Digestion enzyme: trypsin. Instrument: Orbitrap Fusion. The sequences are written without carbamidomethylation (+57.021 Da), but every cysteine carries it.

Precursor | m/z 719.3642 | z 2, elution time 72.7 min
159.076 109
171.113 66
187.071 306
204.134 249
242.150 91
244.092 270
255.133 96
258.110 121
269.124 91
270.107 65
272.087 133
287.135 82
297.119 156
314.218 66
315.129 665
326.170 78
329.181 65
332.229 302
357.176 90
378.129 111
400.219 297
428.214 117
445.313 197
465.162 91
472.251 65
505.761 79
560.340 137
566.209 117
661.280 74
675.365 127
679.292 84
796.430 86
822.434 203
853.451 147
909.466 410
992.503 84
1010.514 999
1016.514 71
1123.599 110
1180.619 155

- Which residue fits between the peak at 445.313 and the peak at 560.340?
  The step is 115.027; aspartate (D) has residue mass 115.027 and matches it.

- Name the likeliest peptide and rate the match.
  {"ADAGITSFDDLKGK": "secure, 99%"}

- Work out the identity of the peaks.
  1010.514,y9
315.129,b4
909.466,y8
187.071,b2
332.229,y3
400.219,a5
244.092,int(DAG)
204.134,y2
822.434,y7
445.313,y4
297.119,b4-H2O
1180.619,y11
560.340,y5
675.365,y6
258.110,b3
428.214,b5
378.129,int(FDD)
1123.599,y10
159.076,a2
465.162,int(SFDD)
242.150,int(AGI)
357.176,int(DAGI)
992.503,y9-H2O
287.135,a4
505.761,y9 2+
314.218,y3-H2O
171.113,int(GI)